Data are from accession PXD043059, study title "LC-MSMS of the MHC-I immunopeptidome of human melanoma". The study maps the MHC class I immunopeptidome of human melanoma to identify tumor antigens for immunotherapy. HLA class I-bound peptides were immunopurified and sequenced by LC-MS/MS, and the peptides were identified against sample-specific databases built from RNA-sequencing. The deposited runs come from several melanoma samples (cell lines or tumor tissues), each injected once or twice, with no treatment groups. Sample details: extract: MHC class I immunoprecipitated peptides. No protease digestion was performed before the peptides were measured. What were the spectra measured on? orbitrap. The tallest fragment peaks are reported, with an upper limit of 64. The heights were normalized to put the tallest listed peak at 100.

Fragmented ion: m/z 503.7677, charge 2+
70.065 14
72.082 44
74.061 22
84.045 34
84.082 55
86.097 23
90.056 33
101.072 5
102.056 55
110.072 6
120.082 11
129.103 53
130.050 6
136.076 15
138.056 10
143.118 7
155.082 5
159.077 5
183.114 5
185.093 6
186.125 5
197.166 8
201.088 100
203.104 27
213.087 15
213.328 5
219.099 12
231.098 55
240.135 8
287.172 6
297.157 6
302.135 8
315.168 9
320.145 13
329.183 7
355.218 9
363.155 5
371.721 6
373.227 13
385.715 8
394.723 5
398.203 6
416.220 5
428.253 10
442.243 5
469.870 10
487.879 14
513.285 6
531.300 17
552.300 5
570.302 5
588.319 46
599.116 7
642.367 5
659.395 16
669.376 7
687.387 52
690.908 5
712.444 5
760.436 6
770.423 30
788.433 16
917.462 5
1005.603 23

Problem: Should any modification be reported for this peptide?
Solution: The answer is no.

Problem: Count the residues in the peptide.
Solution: 10 residues in total.

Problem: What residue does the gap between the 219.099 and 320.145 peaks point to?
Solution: The gap amounts to 101.046; the matching residue is threonine (T) at residue mass 101.048.

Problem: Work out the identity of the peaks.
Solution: y1 +A at 90.056, y2 +E at 219.099, y3 +T at 320.145, b3 +KML at 373.227, b5 +SA at 531.300, b6 +G at 588.319, b7 +V at 687.387, b8 +T at 788.433, b8(2+) at 394.723, b9 +E at 917.462, y2-H2O at 201.088, y3-H2O at 302.135, b3-H2O at 355.218, b4-H2O at 442.243, b5-H2O at 513.285, b6-H2O at 570.302, b7-H2O at 669.376, b8-H2O at 770.423, b8-H2O(2+) at 385.715, a7 at 659.395, a8 at 760.436, SA internal at 159.077, TE-CO internal at 203.104, TE-H2O internal at 213.087, TE internal at 231.098, SAGV internal at 315.168, LSAG internal at 329.183, immonium V at 72.082, immonium T at 74.061, immonium E-H2O at 84.045, immonium K-NH3 at 84.082, immonium L/I at 86.097, immonium E at 102.056

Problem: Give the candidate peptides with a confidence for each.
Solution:
  KMLSAGVTEA, confident

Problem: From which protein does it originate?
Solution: Rap1 GTPase-GDP dissociation stimulator 1 (RAP1GDS1, P52306), residues 397 to 406.

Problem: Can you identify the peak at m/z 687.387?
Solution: At m/z 687.387: b7, corresponding to the first 7 residues (KMLSAGV), charge 1+.